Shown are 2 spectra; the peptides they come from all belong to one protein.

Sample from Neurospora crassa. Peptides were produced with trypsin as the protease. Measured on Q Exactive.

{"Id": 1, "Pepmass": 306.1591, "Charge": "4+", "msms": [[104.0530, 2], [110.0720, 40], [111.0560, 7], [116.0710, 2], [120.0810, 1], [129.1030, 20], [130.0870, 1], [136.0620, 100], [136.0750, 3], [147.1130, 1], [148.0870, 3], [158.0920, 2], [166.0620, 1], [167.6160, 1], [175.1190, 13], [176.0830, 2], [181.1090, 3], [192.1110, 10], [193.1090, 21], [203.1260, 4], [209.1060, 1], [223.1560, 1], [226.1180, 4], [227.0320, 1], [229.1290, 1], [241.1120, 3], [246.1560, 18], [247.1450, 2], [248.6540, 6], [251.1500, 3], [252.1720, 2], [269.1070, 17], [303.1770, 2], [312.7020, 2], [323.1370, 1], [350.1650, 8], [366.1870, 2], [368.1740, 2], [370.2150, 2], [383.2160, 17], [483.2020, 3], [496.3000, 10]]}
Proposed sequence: HMVDDKIHAR 99%
Peak labels:
110.07  imm(H)
246.16  y2
383.22  y3
269.11  b2
175.12  y1
496.30  y4
192.11  y3 2+
350.17  b3-H2O
248.65  y4 2+
241.11  a2
483.20  b4
251.15  int(IH)
247.15  y6 3+
158.09  y1-NH3
368.17  b3
370.22  y6 2+
312.70  y5 2+
104.05  imm(M)
366.19  y3-NH3
223.16  int(IH-CO)
229.13  y2-NH3

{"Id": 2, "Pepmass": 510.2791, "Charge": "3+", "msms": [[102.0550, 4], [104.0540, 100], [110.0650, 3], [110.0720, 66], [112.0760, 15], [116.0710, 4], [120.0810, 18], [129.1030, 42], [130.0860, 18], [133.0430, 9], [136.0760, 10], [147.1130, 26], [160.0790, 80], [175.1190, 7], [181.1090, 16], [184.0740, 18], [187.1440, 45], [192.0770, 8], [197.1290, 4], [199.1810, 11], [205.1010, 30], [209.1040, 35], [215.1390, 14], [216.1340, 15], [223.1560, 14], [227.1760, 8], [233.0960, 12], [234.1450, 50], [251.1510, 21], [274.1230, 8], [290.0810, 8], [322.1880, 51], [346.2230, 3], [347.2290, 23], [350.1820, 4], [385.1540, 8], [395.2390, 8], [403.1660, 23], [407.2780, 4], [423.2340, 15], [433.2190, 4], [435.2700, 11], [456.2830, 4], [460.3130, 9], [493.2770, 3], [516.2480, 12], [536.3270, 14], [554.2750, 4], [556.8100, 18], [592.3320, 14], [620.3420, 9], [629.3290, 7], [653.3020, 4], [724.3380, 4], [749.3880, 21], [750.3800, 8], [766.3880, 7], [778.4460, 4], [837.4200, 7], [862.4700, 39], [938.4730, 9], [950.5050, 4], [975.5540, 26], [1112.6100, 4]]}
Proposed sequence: MTIAHLIEC[Carbamidomethyl]LLSK 99%
Peak labels:
104.05  imm(M)
110.07  imm(H)
322.19  int(IAH)
234.15  y2
187.14  int(TI-CO)
129.10  y1-H2O
862.47  y7
209.10  int(AH)
205.10  a2
975.55  y8
147.11  y1
347.23  y3
403.17  int(IEC[Carbamidomethyl])
749.39  y6
251.15  int(HL)
130.09  y1-NH3
556.81  y9 2+
181.11  int(AH-CO)
423.23  int(TIAH)
216.13  y2-H2O
223.16  int(HL-CO)
592.33  y10 2+
215.14  int(TI)
516.25  int(LIEC[Carbamidomethyl])
233.10  b2
435.27  int(IAHL)
199.18  int(LI-CO)
620.34  y5
460.31  y4
133.04  imm(C(cam))
274.12  int(C[Carbamidomethyl]L)
385.15  int(IEC[Carbamidomethyl]-H2O)
227.18  int(LI)
290.08  int(EC[Carbamidomethyl])
554.28  b5
197.13  int(TI-H2O)
102.06  imm(E)
1112.61  y9
493.28  int(HLIE)

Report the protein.
DNA-directed RNA polymerase subunit beta (NCU05120, Q7RYF4).

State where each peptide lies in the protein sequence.
MTIAHLIECLLSK (1082-1094), HMVDDKIHAR (1158-1167).

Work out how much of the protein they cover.
Of the 1287 residues in the protein, the peptides cover 23, or 2%.